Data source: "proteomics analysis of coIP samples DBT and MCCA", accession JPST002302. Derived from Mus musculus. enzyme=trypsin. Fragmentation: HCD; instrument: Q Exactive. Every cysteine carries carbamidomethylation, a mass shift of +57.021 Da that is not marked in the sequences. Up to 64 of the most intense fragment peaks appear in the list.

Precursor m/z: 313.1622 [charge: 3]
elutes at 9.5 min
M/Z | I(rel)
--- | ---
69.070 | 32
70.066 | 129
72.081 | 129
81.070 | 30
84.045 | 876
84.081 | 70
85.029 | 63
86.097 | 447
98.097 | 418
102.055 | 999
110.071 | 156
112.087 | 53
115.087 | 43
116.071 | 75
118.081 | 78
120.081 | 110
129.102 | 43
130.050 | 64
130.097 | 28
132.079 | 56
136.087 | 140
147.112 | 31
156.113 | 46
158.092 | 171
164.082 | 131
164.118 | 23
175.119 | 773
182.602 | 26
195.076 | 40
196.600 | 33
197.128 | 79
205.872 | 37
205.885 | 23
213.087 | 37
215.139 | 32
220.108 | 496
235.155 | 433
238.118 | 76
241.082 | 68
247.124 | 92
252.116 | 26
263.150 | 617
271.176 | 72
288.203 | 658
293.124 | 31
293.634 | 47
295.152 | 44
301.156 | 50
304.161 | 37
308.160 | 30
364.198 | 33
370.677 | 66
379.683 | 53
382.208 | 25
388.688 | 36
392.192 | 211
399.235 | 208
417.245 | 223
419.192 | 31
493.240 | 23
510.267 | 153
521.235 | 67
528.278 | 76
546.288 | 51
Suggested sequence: (+26.02)-VHEEEIR, 0.85
PTMs: an acetaldehyde adduct on the N-terminus | Bonds covered: 5 of 6 | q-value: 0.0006 | Taxon: Mus musculus | Order taken from the database: V1-H2
Marked peaks: imm. E at 102.055; imm. E-H2O at 84.045; y1 at 175.119; y2 at 288.203; b2 at 263.150; imm. L/I at 86.097; a2 at 235.155; a1 at 98.097; y3 at 417.245; b3 at 392.192; y3-H2O at 399.235; y1-NH3 at 158.092; imm. H at 110.071; imm. V at 72.081; y4-H2O at 528.278; y2-NH3 at 271.176; b4 at 521.235; b2^2+ at 132.079; imm. R-NH3 at 112.087; y4 at 546.288; a3 at 364.198; b3^2+ at 196.600; b4-H2O^2+ at 252.116; a4 at 493.240